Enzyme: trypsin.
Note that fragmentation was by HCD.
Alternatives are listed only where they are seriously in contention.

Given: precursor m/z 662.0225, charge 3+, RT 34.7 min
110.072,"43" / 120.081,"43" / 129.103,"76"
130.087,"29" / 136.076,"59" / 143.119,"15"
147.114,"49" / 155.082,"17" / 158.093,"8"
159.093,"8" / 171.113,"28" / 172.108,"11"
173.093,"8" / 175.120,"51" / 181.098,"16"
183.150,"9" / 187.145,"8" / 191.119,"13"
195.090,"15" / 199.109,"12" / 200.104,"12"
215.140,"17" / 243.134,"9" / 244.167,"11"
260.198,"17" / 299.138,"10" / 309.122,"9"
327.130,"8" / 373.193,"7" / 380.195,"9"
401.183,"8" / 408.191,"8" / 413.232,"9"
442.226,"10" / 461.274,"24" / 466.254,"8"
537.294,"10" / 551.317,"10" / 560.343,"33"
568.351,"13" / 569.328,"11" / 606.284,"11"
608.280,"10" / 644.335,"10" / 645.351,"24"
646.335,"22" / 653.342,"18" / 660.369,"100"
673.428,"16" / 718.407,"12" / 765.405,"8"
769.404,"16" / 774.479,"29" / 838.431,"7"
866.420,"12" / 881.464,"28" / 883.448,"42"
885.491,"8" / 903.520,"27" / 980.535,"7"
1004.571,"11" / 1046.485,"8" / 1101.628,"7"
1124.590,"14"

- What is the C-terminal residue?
  Lysine, K.

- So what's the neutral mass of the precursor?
  1983.046 Da, obtained as 3 × (m/z − 1.00728).

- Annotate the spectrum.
  147.114: y1 +K
260.198: y2 +L
461.274: y4 +SN
560.343: y5 +V
673.428: y6 +I
774.479: y7 +T
903.520: y8 +E
1004.571: y9 +T
1101.628: y10 +P
551.317: y10(2+)
413.232: b3 +KFH
569.328: b5 +GV
769.404: b7 +AE
883.448: b8 +N
442.226: b8(2+)
129.103: y1-18
130.087: y1-17
866.420: b8-17
110.072: H immonium
120.081: F immonium

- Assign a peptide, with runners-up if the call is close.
  KFHGVAENPTETIVSNLK (very high)

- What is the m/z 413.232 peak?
  mz=413.232; ion=b3; description=the first 3 residues (KFH), charge 1+

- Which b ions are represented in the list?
  b3, b5, b7 and b8.

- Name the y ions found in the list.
  y1, y2, y4, y5, y6, y7, y8, y9 and y10.

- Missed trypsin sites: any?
  1, on the C-terminal side of K1.